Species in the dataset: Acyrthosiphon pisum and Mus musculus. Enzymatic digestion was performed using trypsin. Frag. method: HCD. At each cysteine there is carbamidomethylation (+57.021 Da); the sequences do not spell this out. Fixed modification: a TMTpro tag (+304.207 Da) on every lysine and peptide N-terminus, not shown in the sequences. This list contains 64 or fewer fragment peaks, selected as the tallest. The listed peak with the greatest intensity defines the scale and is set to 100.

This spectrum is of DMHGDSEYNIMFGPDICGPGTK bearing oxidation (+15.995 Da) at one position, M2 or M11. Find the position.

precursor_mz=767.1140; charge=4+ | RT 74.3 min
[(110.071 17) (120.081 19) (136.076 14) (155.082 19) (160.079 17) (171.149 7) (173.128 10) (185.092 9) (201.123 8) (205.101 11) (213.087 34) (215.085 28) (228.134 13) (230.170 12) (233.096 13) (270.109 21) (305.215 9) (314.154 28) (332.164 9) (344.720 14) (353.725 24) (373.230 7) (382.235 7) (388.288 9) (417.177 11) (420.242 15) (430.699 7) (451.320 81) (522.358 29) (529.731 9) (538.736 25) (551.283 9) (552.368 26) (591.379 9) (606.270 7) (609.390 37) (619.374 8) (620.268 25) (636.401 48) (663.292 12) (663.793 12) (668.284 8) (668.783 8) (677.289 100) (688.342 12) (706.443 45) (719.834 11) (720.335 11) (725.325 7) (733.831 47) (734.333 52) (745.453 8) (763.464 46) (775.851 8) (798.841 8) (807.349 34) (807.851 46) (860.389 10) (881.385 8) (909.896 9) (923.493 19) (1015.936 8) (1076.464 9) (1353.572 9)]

Result: site M11, DMHGDSEYNIM[Oxidation]FGPDICGPGTK. With the modification on M11 there is a fit to b7++ at 538.736, b9++ at 677.289 and b10++ at 733.831; with it on M2 there is not.

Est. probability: 0.99
Explained peaks: 110.071 imm H, 120.081 imm F, 136.076 imm Y, 155.082 internal GP, 185.092 internal PD-CO, 213.087 internal PD, 228.134 internal NI, 270.109 internal GPD, 305.215 whole tag, 344.720 y4-H2O++, 353.725 y4++, 373.230 y5-H2O++, 382.235 y5++, 417.177 internal FGPD, 420.242 b1, 430.699 b5++, 451.320 y1, 529.731 b7-H2O++, 538.736 b7++, 551.283 b2, 552.368 y2, 591.379 y3-H2O, 609.390 y3, 620.268 b8++, 668.284 b9-H2O++, 668.783 b9-H2O++ 13C, 677.289 b9++, 688.342 b3, 706.443 y4, 725.325 b10-NH3++, 733.831 b10++, 734.333 b10++ 13C, 745.453 y5-H2O, 763.464 y5, 798.841 b11-NH3++, 807.349 b11++, 807.851 b11++ 13C, 860.389 b5, 923.493 y6, 1076.464 b7, 1353.572 b9